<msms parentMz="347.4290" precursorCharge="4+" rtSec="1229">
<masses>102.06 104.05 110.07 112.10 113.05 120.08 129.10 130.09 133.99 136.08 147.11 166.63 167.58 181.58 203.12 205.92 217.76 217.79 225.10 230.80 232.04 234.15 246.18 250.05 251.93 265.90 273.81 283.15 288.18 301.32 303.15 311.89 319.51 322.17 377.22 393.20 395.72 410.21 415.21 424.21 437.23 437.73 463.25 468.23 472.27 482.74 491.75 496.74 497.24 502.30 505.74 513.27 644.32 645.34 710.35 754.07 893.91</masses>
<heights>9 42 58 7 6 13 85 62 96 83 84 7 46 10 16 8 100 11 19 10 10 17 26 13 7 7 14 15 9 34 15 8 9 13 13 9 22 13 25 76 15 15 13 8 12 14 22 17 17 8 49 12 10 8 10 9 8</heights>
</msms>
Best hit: HSHSRIEYMVK
Confidence: 0.99
Also possible: nothing close
Formula: C60H95N19O17S; Theoretical neutral mass: 1385.6874 Da; Cleavages seen: 7 of 10; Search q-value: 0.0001; Species: Mus musculus; Residues the ladder does not order: H1-S2, S4-R5, I6-E7
Assignments: {"102.06": "E immonium", "104.05": "M immonium", "110.07": "H immonium", "129.10": "y1-H2O", "130.09": "y1-NH3", "136.08": "Y immonium", "147.11": "y1", "181.58": "b3^2", "225.10": "b2", "246.18": "y2", "283.15": "b7^3", "303.15": "b5^2", "377.22": "y3", "415.21": "b7-H2O^2", "424.21": "b7^2", "468.23": "int. SHSR", "496.74": "b8-H2O^2", "497.24": "b8-H2O^2 iso1", "505.74": "b8^2", "513.27": "y8^2"}

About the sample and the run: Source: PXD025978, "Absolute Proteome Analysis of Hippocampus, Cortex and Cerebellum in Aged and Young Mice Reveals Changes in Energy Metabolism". The sample was sourced from Mus musculus. Recorded for this sample: strain: C57BL/10J; extract: SDS lysate, MED FASP LysC and trypsin digest. Protease for the digest: trypsin. Instrument: Q Exactive HF, HCD.